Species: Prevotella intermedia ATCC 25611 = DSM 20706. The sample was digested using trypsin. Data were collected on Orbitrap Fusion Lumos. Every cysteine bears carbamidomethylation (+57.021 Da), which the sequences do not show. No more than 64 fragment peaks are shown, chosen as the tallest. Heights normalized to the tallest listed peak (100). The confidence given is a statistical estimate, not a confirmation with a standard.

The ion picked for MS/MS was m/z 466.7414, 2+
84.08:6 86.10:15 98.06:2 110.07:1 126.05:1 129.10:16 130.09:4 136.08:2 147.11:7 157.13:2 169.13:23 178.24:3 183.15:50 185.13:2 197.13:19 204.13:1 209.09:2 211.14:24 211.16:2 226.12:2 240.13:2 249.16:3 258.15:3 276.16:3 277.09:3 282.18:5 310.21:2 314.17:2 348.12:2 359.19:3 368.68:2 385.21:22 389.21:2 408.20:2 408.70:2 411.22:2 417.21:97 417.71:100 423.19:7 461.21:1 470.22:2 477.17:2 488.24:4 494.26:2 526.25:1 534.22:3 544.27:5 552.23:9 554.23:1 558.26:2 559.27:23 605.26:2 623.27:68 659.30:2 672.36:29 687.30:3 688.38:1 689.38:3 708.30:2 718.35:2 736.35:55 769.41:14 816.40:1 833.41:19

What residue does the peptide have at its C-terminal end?
Lysine, written K.

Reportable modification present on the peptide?
Yes, list oxidation on M6.

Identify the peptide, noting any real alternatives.
VPLAEM(+15.99)EK
P(correct): 0.99

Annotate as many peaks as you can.
417.71 = y7++ 13C | 417.21 = y7++ | 623.27 = y5 | 736.35 = y6 | 183.15 = int PL-CO | 672.36 = y6-CH4SO | 211.14 = int PL | 169.13 = a2 | 559.27 = y5-CH4SO | 385.21 = y7-CH4SO++ | 833.41 = y7 | 197.13 = b2 | 129.10 = y1-H2O | 86.10 = immonium L/I | 769.41 = y7-CH4SO | 552.23 = y4 | 423.19 = y3 | 147.11 = y1 | 84.08 = immonium K-NH3 | 282.18 = int PLA | 130.09 = y1-NH3 | 488.24 = y4-CH4SO | 359.19 = y3-CH4SO | 277.09 = int EM(+15.99) | 534.22 = y4-H2O | 258.15 = y2-H2O | 687.30 = int PLAEM(+15.99)E | 276.16 = y2 | 411.22 = int PLAE | 310.21 = b3 | 477.17 = int AEM(+15.99)E | 185.13 = int LA | 314.17 = int LAE | 408.20 = y7-H2O++ | 605.26 = y5-H2O | 718.35 = y6-H2O | 558.26 = int PLAEM(+15.99) | 368.68 = y6++ | 348.12 = int AEM(+15.99) | 157.13 = int LA-CO | 461.21 = int LAEM(+15.99)

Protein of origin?
Multifunctional fusion protein (msrB, A0A0T7ANR0), residues 199 to 206; the same sequence is also encoded elsewhere (other genes: 1).

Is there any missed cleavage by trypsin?
Count: 0.

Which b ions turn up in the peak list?
b2 and b3.

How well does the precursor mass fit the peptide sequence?
Error -0.2 ppm vs. calculated m/z 466.7415.